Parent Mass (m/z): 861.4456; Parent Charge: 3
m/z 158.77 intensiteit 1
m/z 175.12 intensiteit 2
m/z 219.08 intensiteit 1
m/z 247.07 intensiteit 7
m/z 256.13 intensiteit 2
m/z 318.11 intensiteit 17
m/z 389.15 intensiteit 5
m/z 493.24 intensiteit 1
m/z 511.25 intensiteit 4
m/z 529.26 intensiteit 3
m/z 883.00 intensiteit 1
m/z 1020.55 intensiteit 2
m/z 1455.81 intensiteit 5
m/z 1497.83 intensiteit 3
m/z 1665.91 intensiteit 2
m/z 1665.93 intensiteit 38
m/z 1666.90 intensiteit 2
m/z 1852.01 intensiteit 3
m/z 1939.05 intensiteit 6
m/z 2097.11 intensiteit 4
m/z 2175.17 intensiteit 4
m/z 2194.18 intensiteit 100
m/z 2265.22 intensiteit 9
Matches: {"DMAAPGTSSVPAPTAGNAEKLEIAKR": 0.90}
Mods: none | Chemical formula: C109H184N32O38S | Intensity explained: 91% | Bonds covered: 11 of 25 | Protein match: Probable ATP-dependent RNA helicase DDX46 (DDX46, Q7L014) | Protein's organism: Homo sapiens | Order not fixed by the main ion series: D1-M2, P11-A12, P13-K25
Explained peaks: y22 at 2194.18; y16 at 1665.93; b3 at 318.11; y23 at 2265.22; b2 at 247.07; y19 at 1939.05; b4 at 389.15; y21 at 2097.11; y18 at 1852.01; y14 at 1497.83; int(PGTSSV) at 529.26; y20^2 at 1020.55; y1 at 175.12; int(PGT) at 256.13; a2 at 219.08; y17^2 at 883.00

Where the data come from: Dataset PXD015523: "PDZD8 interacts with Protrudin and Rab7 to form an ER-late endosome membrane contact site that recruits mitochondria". The origin of the sample is Homo sapiens. Sample details: strain: HCT116; material: cells; treatment: DSP crosslinking; extract: immunoprecipitation, on-bead tryptic digest. Digestion: trypsin. MS instrument: Q Exactive Plus. These are deconvoluted peaks, so an ion of higher charge, the precursor included, can appear at its 1+ m/z.